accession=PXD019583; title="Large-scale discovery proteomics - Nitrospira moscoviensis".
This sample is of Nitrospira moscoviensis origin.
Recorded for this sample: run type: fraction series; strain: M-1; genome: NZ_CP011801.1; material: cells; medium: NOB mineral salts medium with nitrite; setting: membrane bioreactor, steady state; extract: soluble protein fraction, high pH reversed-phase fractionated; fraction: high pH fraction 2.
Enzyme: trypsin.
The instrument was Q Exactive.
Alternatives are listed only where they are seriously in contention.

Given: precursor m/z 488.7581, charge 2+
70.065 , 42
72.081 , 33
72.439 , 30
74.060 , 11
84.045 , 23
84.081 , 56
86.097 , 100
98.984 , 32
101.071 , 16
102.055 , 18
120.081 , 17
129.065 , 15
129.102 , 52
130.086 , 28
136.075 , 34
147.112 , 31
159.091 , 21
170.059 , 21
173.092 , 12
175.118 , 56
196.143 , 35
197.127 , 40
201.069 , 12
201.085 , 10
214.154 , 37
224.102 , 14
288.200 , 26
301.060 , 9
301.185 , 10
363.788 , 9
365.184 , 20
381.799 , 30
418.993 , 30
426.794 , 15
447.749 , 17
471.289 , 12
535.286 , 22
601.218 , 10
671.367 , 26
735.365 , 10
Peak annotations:
y1+ +K: 147.11
y3+ +M[+15.9949]A: 365.18
y5+ +GI: 535.29
y7+ +AE: 735.37
y1-H2O+: 129.10
y1-NH3+: 130.09
y3-CH4SO+: 301.19
a1+: 101.07
a2+: 214.15
E-H2O immonium: 84.05
K-NH3 immonium: 84.08
L/I immonium: 86.10
E immonium: 102.06
First choice: QIAEGIM[+15.9949]AK, 0.99
Modified residues: oxidation on M7 | Chemical formula: C41H73N11O14S | Calculated mass: 975.5059 Da | Error: -4.4 ppm | Intensity explained: 41% | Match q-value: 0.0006 | Observed mass: 975.502 Da | Residues whose order the peaks leave open: Q1-I2, A3-E4, G5-I6, M7-A8